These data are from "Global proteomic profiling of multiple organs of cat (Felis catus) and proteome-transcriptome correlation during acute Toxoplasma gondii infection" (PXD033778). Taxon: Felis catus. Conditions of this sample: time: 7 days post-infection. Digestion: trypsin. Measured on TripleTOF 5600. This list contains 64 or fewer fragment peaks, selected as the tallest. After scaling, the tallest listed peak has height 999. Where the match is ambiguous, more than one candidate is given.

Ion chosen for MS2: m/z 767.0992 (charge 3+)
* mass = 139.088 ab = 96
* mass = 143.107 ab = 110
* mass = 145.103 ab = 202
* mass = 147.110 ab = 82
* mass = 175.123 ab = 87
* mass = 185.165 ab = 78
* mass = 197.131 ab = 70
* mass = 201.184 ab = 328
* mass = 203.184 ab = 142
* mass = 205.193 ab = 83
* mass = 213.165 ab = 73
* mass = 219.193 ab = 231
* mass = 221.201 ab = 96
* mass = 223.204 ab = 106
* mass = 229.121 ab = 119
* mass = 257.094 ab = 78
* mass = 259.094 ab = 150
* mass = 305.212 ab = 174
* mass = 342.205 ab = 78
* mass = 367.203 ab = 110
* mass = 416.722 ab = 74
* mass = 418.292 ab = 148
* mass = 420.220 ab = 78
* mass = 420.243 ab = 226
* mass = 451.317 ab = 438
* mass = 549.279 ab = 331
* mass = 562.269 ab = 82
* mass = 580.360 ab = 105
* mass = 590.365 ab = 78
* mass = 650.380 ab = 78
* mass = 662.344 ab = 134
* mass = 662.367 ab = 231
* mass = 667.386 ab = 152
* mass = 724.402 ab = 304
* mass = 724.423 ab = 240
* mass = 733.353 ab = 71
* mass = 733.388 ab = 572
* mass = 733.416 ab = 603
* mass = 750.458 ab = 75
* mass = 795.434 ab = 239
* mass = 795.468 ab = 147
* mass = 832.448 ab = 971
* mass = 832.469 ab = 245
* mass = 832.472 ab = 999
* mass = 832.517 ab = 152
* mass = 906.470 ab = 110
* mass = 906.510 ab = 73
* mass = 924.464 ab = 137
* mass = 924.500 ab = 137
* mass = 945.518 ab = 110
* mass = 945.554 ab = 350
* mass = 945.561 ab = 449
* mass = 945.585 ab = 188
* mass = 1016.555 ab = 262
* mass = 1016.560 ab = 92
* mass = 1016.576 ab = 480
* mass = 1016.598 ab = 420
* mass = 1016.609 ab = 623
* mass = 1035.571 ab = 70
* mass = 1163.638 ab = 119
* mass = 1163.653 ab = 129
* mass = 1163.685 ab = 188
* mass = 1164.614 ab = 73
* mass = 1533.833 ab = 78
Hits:
- (+304.21)-DEIAVLAFLVEAGSEK(+304.21) (prob. 0.99)
Molecular formula: C90[13C]14H171N23[15N]2O32
Share of listed intensity explained: 35%
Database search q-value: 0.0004
Observed mass: 2298.276 Da
Peak annotations:
| m/z | ion |
|---|---|
| 305.212 | whole tag |
| 342.205 | internal LVE |
| 420.243 | b(1) |
| 451.317 | y(1) |
| 549.279 | b(2) |
| 580.360 | y(2) |
| 662.367 | b(3) |
| 667.386 | y(3) |
| 724.423 | y(4) |
| 733.416 | b(4) |
| 832.472 | b(5) |
| 906.470 | y(6)-H2O |
| 924.500 | y(6) |
| 945.554 | b(6) |
| 1016.598 | b(7) |
| 1163.653 | b(8) |